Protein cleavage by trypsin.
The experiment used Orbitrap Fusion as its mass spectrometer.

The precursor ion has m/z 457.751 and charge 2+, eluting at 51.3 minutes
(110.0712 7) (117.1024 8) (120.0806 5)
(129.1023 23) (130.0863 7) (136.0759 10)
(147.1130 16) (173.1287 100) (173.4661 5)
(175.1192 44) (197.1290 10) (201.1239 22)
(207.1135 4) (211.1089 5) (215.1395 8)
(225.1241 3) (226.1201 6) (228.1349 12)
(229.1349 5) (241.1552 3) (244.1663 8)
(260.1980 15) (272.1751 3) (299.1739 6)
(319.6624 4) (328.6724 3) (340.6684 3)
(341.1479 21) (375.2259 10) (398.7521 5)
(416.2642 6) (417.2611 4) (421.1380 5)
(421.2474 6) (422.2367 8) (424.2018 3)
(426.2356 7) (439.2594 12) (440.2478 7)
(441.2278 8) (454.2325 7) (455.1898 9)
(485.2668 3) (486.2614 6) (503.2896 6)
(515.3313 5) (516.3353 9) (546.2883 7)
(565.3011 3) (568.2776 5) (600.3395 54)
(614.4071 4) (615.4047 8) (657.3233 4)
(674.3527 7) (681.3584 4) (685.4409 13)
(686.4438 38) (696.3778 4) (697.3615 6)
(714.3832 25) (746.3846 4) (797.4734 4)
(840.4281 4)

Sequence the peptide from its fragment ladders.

In neutral form, the 2+ precursor at m/z 457.751 has a mass of 913.487 Da.

y ladder, starting at 19.018 for water plus a proton, read from the C-terminus:
y1 147.1130: +128.0952 = K
y2 260.1980: +113.0850 = L/I
y3 375.2259: +115.0279 = D
y4 503.2896: +128.0637 = Q
y5 600.3395: +97.0499 = P
y6 714.3832: +114.0437 = N
Intact peptide (MH+) less the final y ion: 200.11 = possibly L/I + S, or T + V

What the steps support is <gap 200.11>NPQDLK; they leave the rest open. L is written for L/I.

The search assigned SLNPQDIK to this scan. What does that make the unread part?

- SL: calculated 200.116, observed 200.11
Peptide mass: 913.487 Da (calculated).

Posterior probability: 99%
Interpreted peaks: y1-H2O 129.10, y1-NH3 130.09, y1 147.11, a2 173.13, b2 201.12, y2 260.20, PQD internal 341.15, y3 375.23, PQDI internal 454.23, NPQD internal 455.19, y4-NH3 486.26, y4 503.29, y5 600.34, y6-H2O 696.38, y6-NH3 697.36, y6 714.38